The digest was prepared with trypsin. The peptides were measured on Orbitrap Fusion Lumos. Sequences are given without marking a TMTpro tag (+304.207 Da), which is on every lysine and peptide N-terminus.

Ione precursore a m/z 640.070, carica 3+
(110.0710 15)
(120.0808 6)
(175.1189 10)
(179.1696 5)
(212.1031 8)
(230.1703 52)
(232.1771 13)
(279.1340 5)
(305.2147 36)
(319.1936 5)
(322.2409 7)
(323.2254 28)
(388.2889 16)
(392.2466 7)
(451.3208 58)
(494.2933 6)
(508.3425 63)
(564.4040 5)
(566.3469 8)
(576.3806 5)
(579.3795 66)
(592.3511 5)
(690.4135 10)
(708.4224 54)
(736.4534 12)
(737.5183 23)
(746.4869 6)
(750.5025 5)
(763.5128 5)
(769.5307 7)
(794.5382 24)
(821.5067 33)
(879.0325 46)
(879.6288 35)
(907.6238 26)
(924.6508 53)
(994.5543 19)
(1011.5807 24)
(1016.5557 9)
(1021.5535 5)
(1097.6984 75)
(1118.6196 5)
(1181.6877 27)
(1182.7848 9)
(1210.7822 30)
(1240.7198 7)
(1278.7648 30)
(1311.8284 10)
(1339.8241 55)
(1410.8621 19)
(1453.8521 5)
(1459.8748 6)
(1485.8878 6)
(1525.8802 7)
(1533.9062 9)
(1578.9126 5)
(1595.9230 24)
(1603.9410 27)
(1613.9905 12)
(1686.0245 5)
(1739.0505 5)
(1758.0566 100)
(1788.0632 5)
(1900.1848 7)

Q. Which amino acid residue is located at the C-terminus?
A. Lysine, symbol K.

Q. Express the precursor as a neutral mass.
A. It is 1917.188 Da, since (m/z − 1.00728) × 3 gives that value.

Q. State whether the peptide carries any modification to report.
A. Yes, this peptide carries oxidation to kynurenine on W4.

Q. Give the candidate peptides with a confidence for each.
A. KGIW(+3.99)LEAGK (confidence 90%)

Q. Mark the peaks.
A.
451.3208,y1
508.3425,y2
579.3795,y3
708.4224,y4
821.5067,y5
1011.5807,y6
1181.6877,y8
737.5183,b1
794.5382,b2
907.6238,b3
1097.6984,b4
1210.7822,b5
1339.8241,b6
1410.8621,b7
690.4135,y4-H2O
994.5543,y6-NH3
879.6288,a3
1182.7848,a5
1311.8284,a6
305.2147,tag ion